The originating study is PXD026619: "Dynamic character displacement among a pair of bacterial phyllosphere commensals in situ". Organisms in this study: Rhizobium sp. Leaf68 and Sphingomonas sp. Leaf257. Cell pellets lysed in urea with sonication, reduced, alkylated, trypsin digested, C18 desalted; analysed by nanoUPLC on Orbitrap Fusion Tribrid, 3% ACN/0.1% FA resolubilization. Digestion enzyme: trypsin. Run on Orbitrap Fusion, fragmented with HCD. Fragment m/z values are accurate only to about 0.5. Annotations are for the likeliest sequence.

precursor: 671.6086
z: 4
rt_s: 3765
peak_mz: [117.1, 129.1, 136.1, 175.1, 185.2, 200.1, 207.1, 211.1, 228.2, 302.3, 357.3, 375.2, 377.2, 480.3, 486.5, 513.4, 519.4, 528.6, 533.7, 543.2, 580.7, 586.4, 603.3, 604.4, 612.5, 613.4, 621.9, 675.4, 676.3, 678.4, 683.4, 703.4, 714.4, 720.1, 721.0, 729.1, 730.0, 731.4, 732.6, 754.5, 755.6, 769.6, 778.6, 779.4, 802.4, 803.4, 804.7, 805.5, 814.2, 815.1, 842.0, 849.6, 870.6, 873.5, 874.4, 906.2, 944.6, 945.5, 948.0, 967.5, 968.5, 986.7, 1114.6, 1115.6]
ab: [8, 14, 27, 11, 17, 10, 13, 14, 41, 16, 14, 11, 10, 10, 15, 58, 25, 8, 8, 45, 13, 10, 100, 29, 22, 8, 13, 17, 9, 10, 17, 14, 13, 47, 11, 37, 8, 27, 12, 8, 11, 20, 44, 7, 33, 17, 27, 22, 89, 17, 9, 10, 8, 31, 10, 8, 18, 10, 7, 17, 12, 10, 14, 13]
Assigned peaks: 175.1: y1 +R, 377.2: y3 +MA, 603.3: y5 +PE, 302.3: y5++, 731.4: y6 +Q, 802.4: y7 +A, 873.5: y8 +A, 944.6: y9 +A, 228.2: b2 +KV, 357.3: b3 +E, 612.5: b6 +AAL, 683.4: b7 +A, 754.5: b8 +A, 678.4: b14++, 729.1: b15++ +T, 778.6: b16++ +V, 814.2: b17++ +A, 543.2: b17+++, 906.2: b19++ +LA, 714.4: y6-NH3, 211.1: b2-NH3, 720.1: b15-H2O++, 769.6: b16-H2O++, 200.1: a2, 870.6: b18++ or y17-H2O++, 604.4: y5 13C, 613.4: b6 13C, 803.4: y7 13C, 874.4: y8 13C, 945.5: y9 13C
Shortlist:
1. KVEAALAAGDKETATVALAAAQPEMAR (firm)
Modified residues: none | Chemical formula: C114H195N33O39S | Monoisotopic mass: 2682.4011 Da | Error: +1.6 ppm | Matched intensity: 61% | Protein: Small ribosomal subunit protein bS20 (rpsT, A0A147J929) | Residues: 34-60 | Observed mass: 2682.405 Da